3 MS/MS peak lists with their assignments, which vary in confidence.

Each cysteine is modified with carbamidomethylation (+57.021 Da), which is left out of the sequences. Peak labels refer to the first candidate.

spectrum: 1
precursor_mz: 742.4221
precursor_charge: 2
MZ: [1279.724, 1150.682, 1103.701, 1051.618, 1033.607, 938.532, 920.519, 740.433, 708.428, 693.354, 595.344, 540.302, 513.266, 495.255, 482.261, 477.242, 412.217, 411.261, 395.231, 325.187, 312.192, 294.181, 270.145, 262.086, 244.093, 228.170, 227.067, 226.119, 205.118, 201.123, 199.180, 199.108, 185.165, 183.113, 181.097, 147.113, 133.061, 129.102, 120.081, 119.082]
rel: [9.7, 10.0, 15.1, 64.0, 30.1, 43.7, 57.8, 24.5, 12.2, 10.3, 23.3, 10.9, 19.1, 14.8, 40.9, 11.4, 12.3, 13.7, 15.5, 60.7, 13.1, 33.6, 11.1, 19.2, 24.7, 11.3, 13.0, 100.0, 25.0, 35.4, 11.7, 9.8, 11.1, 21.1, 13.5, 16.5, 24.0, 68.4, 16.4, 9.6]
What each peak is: none made
Candidates, best first: no peptide assigned

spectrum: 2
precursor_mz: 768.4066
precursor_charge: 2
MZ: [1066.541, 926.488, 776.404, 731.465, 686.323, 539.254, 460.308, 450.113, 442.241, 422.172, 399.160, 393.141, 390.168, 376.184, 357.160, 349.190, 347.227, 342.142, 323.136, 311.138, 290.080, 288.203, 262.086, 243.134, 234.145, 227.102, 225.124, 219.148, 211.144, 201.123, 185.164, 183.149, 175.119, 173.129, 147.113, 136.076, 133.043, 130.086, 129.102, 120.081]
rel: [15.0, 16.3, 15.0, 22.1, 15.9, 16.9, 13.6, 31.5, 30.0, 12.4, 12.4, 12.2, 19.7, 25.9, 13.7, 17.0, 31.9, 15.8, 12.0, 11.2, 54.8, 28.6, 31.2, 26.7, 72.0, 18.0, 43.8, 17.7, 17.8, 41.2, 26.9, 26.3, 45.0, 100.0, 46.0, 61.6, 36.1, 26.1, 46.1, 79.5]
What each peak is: none made
Candidates, best first: unassigned

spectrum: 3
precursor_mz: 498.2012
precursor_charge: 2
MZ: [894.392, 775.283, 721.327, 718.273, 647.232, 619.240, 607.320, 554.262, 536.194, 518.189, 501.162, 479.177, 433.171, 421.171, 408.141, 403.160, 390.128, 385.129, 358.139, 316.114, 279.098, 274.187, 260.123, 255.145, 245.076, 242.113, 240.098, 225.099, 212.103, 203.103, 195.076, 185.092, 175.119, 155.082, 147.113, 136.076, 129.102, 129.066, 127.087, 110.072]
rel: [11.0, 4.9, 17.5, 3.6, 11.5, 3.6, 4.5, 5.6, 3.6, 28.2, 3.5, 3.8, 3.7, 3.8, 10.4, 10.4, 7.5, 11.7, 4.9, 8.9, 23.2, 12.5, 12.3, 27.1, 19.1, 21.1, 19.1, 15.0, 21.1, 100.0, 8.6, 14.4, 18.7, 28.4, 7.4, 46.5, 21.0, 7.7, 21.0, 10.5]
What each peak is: none made
Candidates, best first: no reliable match

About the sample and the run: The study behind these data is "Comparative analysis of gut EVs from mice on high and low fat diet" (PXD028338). Source organism: Mus musculus. The study asks whether the gut senses metabolic changes and passes them to other tissues through extracellular vesicles. Small intestine-derived extracellular vesicles from mice fed a low-fat diet (healthy) or a high-fat diet (diet-induced prediabetes) were compared by label-free proteomics, with three mice per diet. Conditions of this sample: material: small intestine-derived extracellular vesicles; treatment: high-fat diet; extract: ultracentrifugation and sucrose cushion EV pellet. Digestion: trypsin. Spectrometer: Q Exactive HF.